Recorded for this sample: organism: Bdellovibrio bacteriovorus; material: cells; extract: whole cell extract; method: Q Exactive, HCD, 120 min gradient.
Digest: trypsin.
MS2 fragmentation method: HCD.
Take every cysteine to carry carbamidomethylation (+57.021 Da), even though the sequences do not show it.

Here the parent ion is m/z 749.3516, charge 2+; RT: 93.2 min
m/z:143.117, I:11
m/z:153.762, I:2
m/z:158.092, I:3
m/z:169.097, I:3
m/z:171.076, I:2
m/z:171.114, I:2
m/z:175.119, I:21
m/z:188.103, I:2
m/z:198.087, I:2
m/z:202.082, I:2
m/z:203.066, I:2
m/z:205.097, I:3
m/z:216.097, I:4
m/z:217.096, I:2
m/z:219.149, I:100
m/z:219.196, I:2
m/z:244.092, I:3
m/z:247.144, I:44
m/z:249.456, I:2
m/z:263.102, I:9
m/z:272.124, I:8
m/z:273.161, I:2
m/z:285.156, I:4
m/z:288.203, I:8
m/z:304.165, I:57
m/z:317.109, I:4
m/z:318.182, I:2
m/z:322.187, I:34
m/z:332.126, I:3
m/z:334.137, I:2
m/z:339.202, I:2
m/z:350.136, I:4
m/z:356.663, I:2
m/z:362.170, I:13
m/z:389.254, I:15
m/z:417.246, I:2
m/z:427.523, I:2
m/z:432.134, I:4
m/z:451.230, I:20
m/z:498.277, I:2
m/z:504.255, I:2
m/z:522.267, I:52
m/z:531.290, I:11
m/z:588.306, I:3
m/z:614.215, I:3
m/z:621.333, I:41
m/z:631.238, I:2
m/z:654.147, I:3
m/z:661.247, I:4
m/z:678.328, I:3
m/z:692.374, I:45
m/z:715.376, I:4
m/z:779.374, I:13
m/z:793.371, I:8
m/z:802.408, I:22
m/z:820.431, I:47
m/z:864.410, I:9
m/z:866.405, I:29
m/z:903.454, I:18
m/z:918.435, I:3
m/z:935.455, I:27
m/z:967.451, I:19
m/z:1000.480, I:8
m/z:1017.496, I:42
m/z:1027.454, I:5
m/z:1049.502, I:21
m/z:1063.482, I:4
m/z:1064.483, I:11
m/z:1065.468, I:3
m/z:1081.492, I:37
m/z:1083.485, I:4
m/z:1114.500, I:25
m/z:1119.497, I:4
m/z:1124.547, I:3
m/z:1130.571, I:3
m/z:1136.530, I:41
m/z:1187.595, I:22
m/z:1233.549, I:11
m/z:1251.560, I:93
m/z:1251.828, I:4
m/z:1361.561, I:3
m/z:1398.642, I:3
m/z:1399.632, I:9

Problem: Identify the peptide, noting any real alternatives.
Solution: VFDSNDQAVAEFR (almost certain)

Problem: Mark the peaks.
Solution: 143.117 int. AV-CO, 158.092 y1-NH3, 171.114 int. AV, 175.119 y1, 202.082 int. SN, 203.066 int. DS, 216.097 int. DQ-CO, 219.149 a2, 244.092 int. DQ, 247.144 b2, 263.102 int. FD, 317.109 int. DSN, 322.187 y2, 332.126 int. FDS-H2O, 350.136 int. FDS, 362.170 b3, 432.134 int. DSND, 451.230 y3, 504.255 y4-H2O, 522.267 y4, 621.333 y5, 661.247 b6-NH3, 692.374 y6, 820.431 y7, 918.435 y8-NH3, 935.455 y8, 1049.502 y9, 1119.497 y10-NH3, 1136.530 y10, 1233.549 y11-H2O, 1251.560 y11
Probably co-isolated: VDGISYASLSESDR [z=2] - 272.124 b3, 793.371 b8, 864.410 y8, 1114.500 y10, 1399.632 y13